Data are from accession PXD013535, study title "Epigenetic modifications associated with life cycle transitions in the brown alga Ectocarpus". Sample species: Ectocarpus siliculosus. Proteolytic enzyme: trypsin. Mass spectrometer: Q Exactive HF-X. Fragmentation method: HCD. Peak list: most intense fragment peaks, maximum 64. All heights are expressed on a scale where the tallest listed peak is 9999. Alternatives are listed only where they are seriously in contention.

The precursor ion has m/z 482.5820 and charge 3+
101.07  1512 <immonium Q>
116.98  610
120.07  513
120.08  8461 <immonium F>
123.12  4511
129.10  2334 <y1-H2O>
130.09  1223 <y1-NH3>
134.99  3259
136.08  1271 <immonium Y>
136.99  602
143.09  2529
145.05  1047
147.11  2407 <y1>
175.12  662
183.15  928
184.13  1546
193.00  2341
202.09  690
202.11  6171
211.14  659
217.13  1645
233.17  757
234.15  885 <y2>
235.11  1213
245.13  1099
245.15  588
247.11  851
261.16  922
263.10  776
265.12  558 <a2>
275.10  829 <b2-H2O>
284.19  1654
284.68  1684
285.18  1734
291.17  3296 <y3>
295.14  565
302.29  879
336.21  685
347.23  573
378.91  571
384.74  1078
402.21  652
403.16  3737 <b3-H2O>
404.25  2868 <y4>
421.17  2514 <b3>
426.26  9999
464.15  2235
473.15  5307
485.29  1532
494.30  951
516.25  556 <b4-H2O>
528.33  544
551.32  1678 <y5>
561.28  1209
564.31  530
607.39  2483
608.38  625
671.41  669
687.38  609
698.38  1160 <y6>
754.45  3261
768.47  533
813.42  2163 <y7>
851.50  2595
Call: EYQIVDFFLGSK, probability 99%
Mods: none
Chemical formula: C69H100N14O20
Calculated monoisotopic mass: 1444.7238 Da
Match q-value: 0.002